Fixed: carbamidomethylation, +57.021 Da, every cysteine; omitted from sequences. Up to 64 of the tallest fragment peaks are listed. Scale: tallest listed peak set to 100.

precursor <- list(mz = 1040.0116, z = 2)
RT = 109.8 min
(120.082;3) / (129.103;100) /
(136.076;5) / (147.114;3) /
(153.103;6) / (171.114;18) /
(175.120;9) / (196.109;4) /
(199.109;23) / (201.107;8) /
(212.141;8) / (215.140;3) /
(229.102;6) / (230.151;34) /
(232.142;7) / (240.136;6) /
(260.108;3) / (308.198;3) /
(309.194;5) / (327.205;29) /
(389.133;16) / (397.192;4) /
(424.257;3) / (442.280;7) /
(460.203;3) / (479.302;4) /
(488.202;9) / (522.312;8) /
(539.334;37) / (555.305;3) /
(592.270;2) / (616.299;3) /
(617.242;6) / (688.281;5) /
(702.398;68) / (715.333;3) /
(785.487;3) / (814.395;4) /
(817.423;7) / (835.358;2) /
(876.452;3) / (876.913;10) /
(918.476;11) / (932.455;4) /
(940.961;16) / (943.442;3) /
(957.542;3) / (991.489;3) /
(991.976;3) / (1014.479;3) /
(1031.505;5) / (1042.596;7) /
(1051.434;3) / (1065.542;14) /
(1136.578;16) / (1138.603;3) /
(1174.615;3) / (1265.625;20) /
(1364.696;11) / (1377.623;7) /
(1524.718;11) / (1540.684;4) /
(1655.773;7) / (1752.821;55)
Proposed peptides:
  PTKPMCVEAFTDYPPLGR (99%)
Modified residues: only the fixed ones
Molecular formula: C93H143N23O27S2
Calculated monoisotopic mass: 2077.9965 Da
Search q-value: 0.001
Protein: Elongation factor 1-alpha 1 (TEF1, P0CY35)
Protein positions: 404-421
Precursor neutral mass: 2078.009 Da
Peptide ends: one end was not made by the enzyme
Peak identities: {"120.082": "immonium F", "136.076": "immonium Y", "171.114": "a2", "175.120": "y1", "199.109": "b2", "201.107": "internal PM-CO", "212.141": "internal TK-H2O", "229.102": "internal PM", "230.151": "internal TK", "232.142": "y2", "260.108": "internal CV", "308.198": "internal PPL", "309.194": "b3-H2O", "327.205": "b3", "389.133": "internal PMC", "424.257": "b4", "442.280": "y4", "488.202": "internal PMCV", "522.312": "y5-NH3", "539.334": "y5", "555.305": "b5", "617.242": "internal PMCVE", "688.281": "internal PMCVEA", "702.398": "y6", "715.333": "b6", "814.395": "b7", "817.423": "y7", "876.913": "y15^2+", "918.476": "y8", "932.455": "y16-NH3^2+", "940.961": "y16^2+", "943.442": "b8", "991.489": "y17^2+", "1014.479": "b9", "1031.505": "precursor-NH3^2+", "1065.542": "y9", "1136.578": "y10", "1265.625": "y11", "1364.696": "y12", "1377.623": "b12", "1524.718": "y13", "1540.684": "b13", "1655.773": "y14", "1752.821": "y15"}

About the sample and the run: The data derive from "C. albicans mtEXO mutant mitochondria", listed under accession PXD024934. The material is from Candida albicans. Sample conditions: material: isolated mitochondria; extract: FASP trypsin digest. Protein digestion was performed with trypsin. Which instrument and fragmentation? LTQ Orbitrap Elite and HCD.